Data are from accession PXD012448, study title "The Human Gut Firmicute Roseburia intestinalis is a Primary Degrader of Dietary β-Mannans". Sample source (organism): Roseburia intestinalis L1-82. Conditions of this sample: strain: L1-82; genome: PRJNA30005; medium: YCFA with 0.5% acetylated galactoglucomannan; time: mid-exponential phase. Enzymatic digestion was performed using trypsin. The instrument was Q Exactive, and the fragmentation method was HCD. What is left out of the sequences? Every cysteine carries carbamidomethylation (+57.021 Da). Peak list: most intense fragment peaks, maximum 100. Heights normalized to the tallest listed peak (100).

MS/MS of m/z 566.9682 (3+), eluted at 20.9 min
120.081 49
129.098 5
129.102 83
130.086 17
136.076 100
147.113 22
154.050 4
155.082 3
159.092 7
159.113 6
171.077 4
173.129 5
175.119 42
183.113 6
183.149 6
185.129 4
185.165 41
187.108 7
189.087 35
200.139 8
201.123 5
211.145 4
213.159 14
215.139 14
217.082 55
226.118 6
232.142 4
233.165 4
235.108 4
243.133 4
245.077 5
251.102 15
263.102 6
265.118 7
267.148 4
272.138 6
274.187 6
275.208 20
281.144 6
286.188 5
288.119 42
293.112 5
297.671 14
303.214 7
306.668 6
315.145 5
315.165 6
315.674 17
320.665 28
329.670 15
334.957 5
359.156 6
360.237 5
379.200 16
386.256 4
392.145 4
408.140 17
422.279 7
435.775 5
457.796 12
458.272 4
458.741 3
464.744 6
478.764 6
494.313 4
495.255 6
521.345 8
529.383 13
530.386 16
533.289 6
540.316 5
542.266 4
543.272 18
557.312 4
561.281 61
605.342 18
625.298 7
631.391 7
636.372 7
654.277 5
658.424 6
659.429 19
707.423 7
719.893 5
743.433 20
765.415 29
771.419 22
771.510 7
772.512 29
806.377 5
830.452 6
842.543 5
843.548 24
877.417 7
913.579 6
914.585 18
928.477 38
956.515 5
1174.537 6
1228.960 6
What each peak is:
147.113: y(1)
275.208: y(2)
521.345: y(4)
636.372: y(5)
765.415: y(6)
928.477: y(7)
464.744: y(7)++
561.281: b(5)
281.144: b(5)++
329.670: b(6)++
771.419: b(7)
129.102: y(1)-H2O
130.086: y(1)-NH3
543.272: b(5)-H2O
272.138: b(5)-H2O++
320.665: b(6)-H2O++
707.423: b(7)-CH4SO
458.741: b(8)-H2O++
533.289: a(5)
392.145: int(EDF)
408.140: int(YED)
120.081: imm. F
136.076: imm. Y
Sequence: LRGM[+15.9949]SPLYEDFVKK (0.99)
Modified residues: oxidation on M4
Molecular formula: C77H123N19O22S
Calculated mass: 1697.8811 Da
Explained intensity: 42%
Observed mass: 1697.883 Da
Probable second peptide in the scan: RSTIFPQFVGHTIAVHDGRK (4+), giving y(2) 303.214, y(3) 360.237, b(4) 458.272, b(5) 605.342, b(7) 830.452